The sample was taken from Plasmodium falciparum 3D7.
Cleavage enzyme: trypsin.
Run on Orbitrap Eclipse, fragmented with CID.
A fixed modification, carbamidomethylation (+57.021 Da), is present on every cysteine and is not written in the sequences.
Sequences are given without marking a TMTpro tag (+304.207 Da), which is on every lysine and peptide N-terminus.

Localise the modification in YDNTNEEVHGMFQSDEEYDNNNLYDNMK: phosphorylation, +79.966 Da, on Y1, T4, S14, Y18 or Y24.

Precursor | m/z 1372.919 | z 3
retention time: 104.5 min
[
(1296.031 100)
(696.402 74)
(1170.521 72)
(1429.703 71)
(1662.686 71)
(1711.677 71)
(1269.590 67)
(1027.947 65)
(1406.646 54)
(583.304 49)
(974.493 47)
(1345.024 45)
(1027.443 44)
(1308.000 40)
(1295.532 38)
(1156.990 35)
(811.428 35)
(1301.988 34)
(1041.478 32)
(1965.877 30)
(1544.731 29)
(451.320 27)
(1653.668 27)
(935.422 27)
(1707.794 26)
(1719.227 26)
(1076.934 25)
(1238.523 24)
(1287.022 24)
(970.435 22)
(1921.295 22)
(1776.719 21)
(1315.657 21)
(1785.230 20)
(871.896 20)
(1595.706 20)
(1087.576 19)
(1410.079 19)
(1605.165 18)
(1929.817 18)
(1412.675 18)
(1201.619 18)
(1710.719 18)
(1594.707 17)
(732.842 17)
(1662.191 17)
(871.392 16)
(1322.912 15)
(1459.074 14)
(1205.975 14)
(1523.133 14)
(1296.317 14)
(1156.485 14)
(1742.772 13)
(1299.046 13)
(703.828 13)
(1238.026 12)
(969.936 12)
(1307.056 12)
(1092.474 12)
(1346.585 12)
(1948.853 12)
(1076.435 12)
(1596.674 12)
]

Answer: S14 (YDNTNEEVHGMFQS[+79.9663]DEEYDNNNLYDNMK). S14 accounts for b_15++ at 1076.435, y_11 at 1707.794 and y_13 at 1965.877, which Y18 cannot do. Ion(s) b_7 at 1170.521, b_8 at 1269.590 and b_9 at 1406.646: match for S14, no match for T4. Modification at S14 explains y_5 at 974.493, y_9 at 1429.703 and y_13 at 1965.877; modification at Y24 does not.

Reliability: firm, 99%
Marked peaks: {"451.320": "y_1", "583.304": "b_2", "696.402": "y_3", "703.828": "b_9++", "811.428": "y_4", "871.392": "b_12++", "871.896": "b_12++ iso1", "935.422": "b_13++", "969.936": "b_14-H3PO4++", "970.435": "b_14-H3PO4++ iso1", "974.493": "y_5", "1027.443": "b_15-H3PO4++", "1027.947": "b_15-H3PO4++ iso1", "1041.478": "b_6", "1076.435": "b_15++", "1076.934": "b_15++ iso1", "1087.576": "y_6", "1156.485": "b_17-H3PO4++", "1156.990": "b_17-H3PO4++ iso1", "1170.521": "b_7", "1201.619": "y_7", "1238.026": "b_18-H3PO4++", "1238.523": "b_18-H3PO4++ iso1", "1269.590": "b_8", "1295.532": "b_19-H3PO4++", "1296.031": "b_19-H3PO4++ iso1", "1307.056": "y_19-H3PO4++", "1315.657": "y_8", "1406.646": "b_9", "1412.675": "y_9-NH3", "1429.703": "y_9", "1523.133": "b_23-H3PO4++", "1544.731": "y_10", "1594.707": "b_11", "1595.706": "b_11 iso1", "1653.668": "b_24++", "1662.191": "b_25-H3PO4++", "1707.794": "y_11", "1948.853": "y_13-NH3", "1965.877": "y_13"}